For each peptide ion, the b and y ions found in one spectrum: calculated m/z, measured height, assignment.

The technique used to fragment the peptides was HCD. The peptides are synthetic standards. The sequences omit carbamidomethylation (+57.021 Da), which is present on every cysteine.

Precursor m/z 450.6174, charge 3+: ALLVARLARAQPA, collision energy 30
639.904  8% y12++
583.362  100% y11++
582.372  6% b11++
526.820  26% y10++
477.286  6% y9++
187.108  6% y2+
185.128  8% b2+

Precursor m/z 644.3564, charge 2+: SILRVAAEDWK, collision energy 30
1141.600  15% b10+
1087.589  2% y9+
955.521  100% b9+
840.494  11% b8+
818.404  1% y7+
719.336  2% y6+
711.451  4% b7+
648.299  3% y5+
640.414  4% b6+
577.262  2% y4+
571.304  1% b10++
569.377  2% b5+
544.298  2% y9++
470.309  2% b4+
448.219  6% y3+
333.192  69% y2+
201.123  5% b2+
147.113  27% y1+

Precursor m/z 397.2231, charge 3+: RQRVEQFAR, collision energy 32
749.394  14% y6+
669.379  5% b5+
650.326  28% y5+
521.283  42% y4+
517.281  75% y8++
508.275  16% b8++
472.757  24% b7++
453.251  8% y7++
399.222  42% b6++
393.224  48% y3+
335.193  28% b5++
285.167  18% b2+
246.156  21% y2+
221.138  20% b3++
175.119  100% y1+

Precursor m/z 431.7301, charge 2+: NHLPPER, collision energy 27
611.351  37% y5+
498.267  100% y4+
401.214  3% y3+
374.709  7% y6++
365.193  26% b3+
252.109  49% b2+
249.637  1% y4++
175.119  7% y1+

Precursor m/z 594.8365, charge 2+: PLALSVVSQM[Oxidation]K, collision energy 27
1091.613  17% y10+
1042.560  2% b10+
978.529  100% y9+
907.492  45% y8+
794.408  86% y7+
707.376  24% y6+
680.434  9% b7+
608.307  40% y5+
581.366  8% b6+
546.310  2% y10++
509.239  32% y4+
482.297  14% b5+
422.207  4% y3+
395.265  32% b4+
294.148  9% y2+
282.181  87% b3+
211.144  66% b2+
147.113  4% y1+

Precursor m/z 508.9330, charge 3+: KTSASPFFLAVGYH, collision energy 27
1050.562  6% b10+
979.525  7% b9+
953.488  1% y8+
866.441  58% b8+
806.420  18% y7+
719.372  71% b7+
659.351  41% y6+
572.304  11% b6+
546.267  100% y5+
525.774  6% y9++
490.266  10% b9++
475.230  67% y4+
433.724  11% b8++
403.713  5% y7++
388.219  4% b4+
376.162  43% y3+
360.190  4% b7++
330.179  11% y6++
319.140  10% y2+
286.656  5% b6++
273.637  4% y5++
238.119  2% y4++
156.077  40% y1+

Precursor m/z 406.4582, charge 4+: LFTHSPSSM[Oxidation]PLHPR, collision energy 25
1037.520  2% y9+
940.467  3% y8+
853.435  4% y7+
631.309  10% y11++
619.367  100% y5+
586.298  3% b5+
562.779  41% y10++
551.255  2% b10++
522.315  10% y4+
519.263  60% y9++
503.914  97% y13+++
502.729  2% b9++
499.266  4% b4+
483.571  2% b13+++
470.737  12% y8++
454.891  55% y12+++
427.221  7% y7++
421.208  39% y11+++
409.231  49% y3+
383.705  6% y6++
375.522  3% y10+++
346.511  20% y9+++
310.187  36% y5++
293.653  6% b5++
272.172  38% y2+
261.160  8% b2+
250.137  5% b4++
205.119  5% y3++
175.119  6% y1+